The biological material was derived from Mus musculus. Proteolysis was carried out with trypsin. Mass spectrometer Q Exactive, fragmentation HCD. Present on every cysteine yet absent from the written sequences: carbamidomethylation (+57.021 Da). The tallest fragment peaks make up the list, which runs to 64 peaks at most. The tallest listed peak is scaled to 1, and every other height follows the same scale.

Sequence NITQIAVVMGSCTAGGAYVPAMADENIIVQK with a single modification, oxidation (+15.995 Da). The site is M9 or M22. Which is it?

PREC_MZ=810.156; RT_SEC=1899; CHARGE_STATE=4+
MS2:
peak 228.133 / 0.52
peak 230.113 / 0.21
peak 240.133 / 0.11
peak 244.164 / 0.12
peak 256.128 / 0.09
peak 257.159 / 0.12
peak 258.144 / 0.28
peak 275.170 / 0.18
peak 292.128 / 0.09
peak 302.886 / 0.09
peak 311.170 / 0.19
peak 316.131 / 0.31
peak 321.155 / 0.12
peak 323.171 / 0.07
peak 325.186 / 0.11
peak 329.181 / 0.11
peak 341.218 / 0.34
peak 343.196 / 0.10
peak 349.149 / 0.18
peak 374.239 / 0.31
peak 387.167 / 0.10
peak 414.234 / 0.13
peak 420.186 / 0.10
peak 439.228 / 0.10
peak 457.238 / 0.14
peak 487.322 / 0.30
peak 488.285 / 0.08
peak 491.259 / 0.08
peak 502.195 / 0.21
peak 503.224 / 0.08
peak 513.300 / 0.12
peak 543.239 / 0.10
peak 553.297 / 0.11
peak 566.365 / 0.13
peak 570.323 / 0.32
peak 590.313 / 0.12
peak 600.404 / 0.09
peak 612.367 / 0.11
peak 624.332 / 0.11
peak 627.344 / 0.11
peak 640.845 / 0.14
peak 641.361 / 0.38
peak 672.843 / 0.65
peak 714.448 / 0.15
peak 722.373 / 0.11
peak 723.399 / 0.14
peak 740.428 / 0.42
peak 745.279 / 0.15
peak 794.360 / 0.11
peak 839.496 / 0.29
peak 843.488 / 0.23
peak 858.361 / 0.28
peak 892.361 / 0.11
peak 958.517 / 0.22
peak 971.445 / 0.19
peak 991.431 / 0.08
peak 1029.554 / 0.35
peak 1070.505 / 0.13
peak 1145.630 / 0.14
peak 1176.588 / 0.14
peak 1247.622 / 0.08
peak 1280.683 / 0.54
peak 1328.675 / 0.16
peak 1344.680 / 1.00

The modified site is M22, giving NITQIAVVMGSCTAGGAYVPAM[Oxidation]ADENIIVQK. The evidence from y12(2+) at 672.843, y10 at 1176.588 and y12 at 1344.680 fits M22 and not M9.

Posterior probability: 0.99
Peak annotations: 228.133: b2; 230.113: TQ internal; 244.164: y4(2+); 257.159: y2-H2O; 258.144: y2-NH3; 275.170: y2; 292.128: GAY internal; 311.170: b3-H2O; 316.131: PAM[Oxidation] internal; 325.186: ITQ-H2O internal; 329.181: b3; 341.218: NII internal; 343.196: ITQ internal; 349.149: GGAY internal; 374.239: y3; 387.167: PAM[Oxidation]A internal; 414.234: TQIA internal; 439.228: b4-H2O; 457.238: b4; 487.322: y4; 502.195: PAM[Oxidation]AD internal; 553.297: b5-NH3; 570.323: b5; 600.404: y5; 624.332: b6-NH3; 640.845: y12-CH4SO(2+); 641.361: b6; 672.843: y12(2+); 714.448: y6; 722.373: y13(2+); 723.399: b7-NH3; 740.428: b7; 839.496: b8; 843.488: y7; 958.517: y8; 1029.554: y9; 1176.588: y10; 1247.622: y11; 1280.683: y12-CH4SO; 1344.680: y12